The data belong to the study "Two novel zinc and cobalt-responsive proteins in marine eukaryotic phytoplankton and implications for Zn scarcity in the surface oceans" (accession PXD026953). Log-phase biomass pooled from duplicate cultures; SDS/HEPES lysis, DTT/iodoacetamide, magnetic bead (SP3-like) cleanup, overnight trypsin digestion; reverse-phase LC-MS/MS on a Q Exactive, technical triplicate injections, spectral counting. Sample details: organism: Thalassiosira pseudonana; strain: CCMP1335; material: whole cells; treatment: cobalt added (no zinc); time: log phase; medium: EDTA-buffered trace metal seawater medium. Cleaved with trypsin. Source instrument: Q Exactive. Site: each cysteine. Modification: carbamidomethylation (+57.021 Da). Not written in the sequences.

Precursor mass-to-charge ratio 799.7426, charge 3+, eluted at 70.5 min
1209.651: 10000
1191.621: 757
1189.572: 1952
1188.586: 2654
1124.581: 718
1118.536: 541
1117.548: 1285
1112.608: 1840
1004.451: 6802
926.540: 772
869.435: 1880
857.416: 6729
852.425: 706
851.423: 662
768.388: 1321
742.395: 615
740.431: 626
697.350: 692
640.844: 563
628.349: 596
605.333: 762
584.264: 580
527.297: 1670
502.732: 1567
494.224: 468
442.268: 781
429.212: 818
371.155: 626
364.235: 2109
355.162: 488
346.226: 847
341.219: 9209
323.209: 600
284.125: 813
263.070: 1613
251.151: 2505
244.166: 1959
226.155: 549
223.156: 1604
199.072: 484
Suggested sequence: HIIYTNDM[+15.9949]IAPGESVNIATPPK (very high, 99%)
Modifications: oxidation on M8
Molecular formula: C106H169N27O34S
Share of listed intensity explained: 88%
Bonds covered: 15 of 21
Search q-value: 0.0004
Protein: Long-chain-fatty-acid--CoA ligase (ACS1, B8BRF3)
Observed mass: 2396.206 Da
Order not fixed by the main ion series: H1-I2, G12-E13, S14-V15, N16-A18, P21-K22
Annotated peaks: 223.156: a2 | 226.155: y2-H2O | 244.166: y2 | 251.151: b2 | 263.070: int(DM[+15.9949]) | 284.125: int(PGE) | 323.209: y3-H2O | 341.219: y3 | 346.226: b3-H2O | 355.162: int(APGE) | 364.235: b3 | 371.155: int(PGES) | 429.212: b7++ | 442.268: y4 | 494.224: b8-NH3++ | 502.732: b8++ | 527.297: b4 | 605.333: y12++ | 628.349: b5 | 640.844: y13++ | 740.431: y7 | 742.395: b6 | 857.416: b7 | 926.540: y9 | 1004.451: b8 | 1112.608: y11 | 1117.548: b9 | 1124.581: b10-CH4SO | 1188.586: b10 | 1191.621: y12-H2O | 1209.651: y12